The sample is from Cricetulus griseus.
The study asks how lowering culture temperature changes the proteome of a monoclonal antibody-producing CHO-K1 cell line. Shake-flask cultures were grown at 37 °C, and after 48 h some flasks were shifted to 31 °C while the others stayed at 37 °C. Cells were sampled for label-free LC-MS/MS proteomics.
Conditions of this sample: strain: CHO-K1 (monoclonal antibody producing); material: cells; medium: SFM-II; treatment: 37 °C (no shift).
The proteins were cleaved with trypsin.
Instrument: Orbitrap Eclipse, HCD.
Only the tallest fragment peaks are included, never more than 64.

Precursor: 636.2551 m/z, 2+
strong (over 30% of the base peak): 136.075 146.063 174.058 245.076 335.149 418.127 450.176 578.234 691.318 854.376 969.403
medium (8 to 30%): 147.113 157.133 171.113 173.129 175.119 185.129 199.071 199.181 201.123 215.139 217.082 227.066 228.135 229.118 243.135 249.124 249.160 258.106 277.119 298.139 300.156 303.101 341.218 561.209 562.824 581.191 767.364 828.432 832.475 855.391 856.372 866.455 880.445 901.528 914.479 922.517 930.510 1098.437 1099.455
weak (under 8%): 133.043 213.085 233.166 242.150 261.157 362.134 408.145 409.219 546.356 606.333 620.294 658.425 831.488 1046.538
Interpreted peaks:
| m/z | ion |
|---|---|
| 175.119 | y1 |
| 335.149 | y2 |
| 450.176 | y3 |
| 578.234 | y4 |
| 691.318 | y5 |
| 854.376 | y6 |
| 969.403 | y7 |
| 174.058 | b1 |
| 303.101 | b2 |
| 418.127 | b3 |
| 581.191 | b4 |
| 561.209 | y4-17 |
| 146.063 | a1 |
| 217.082 | internal ED-28 |
| 227.066 | internal ED-18 |
| 242.150 | internal LQ |
| 245.076 | internal ED |
| 133.043 | imm. C(cam) |
| 136.075 | imm. Y |
Assignment: [Acetyl]-MEDYLQDC[Carbamidomethyl]R
Chance of being right: 99%
Alternatives: none
PTMs: acetylation on the N-terminus and carbamidomethylation on C8; Elemental formula: C51H78N14O20S2; Calculated monoisotopic mass: 1270.4958 Da; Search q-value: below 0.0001; Observed mass: 1270.496 Da; Order taken from the database: none